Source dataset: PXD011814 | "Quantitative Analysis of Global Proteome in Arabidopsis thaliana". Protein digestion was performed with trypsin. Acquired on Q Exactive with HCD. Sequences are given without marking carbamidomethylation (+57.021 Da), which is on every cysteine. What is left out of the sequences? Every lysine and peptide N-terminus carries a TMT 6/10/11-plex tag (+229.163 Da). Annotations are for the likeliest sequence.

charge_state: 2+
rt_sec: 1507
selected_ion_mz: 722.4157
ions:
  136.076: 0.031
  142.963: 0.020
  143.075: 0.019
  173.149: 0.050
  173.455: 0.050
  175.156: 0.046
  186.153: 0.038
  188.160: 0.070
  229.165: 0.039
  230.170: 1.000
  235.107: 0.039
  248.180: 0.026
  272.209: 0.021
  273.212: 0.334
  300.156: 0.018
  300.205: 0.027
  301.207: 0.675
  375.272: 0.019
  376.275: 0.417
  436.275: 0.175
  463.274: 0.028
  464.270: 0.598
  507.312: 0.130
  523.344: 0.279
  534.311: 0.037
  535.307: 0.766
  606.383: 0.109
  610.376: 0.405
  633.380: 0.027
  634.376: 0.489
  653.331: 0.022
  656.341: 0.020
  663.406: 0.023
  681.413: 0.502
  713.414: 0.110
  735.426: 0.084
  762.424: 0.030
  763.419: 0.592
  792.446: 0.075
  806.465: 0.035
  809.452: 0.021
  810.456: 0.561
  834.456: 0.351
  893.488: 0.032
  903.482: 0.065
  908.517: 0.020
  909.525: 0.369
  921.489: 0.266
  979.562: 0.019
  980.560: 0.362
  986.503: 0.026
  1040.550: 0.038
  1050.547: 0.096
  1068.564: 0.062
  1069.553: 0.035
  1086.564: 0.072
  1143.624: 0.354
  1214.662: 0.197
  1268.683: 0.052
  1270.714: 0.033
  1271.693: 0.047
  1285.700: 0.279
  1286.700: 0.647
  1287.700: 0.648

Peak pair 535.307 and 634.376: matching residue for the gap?
The interval measures 99.069 and matches valine (V), residue mass 99.068.

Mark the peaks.
- y1 +K, 376.275
- y2 +F, 523.344
- y3 +S, 610.376
- y4 +A, 681.413
- y5 +E, 810.456
- y6 +V, 909.525
- y7 +A, 980.560
- y8 +Y, 1143.624
- b1 +A, 301.207
- b2 +Y, 464.270
- b3 +A, 535.307
- b4 +V, 634.376
- b5 +E, 763.419
- b6 +A, 834.456
- b7 +S, 921.489
- b8 +F, 1068.564
- y4-H2O, 663.406
- y5-H2O, 792.446
- b7-H2O, 903.482
- b8-H2O, 1050.547
- a1, 273.212
- a2, 436.275
- a3, 507.312
- a4, 606.383
- a5, 735.426
- a6, 806.465
- a7, 893.488
- parent-H2O^2, 713.414
- internal YA, 235.107
- internal AVE, 300.156
- imm. Y, 136.076
- tag ion, 230.170

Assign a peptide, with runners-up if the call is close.
1. AYAVEASFK	very high, 99%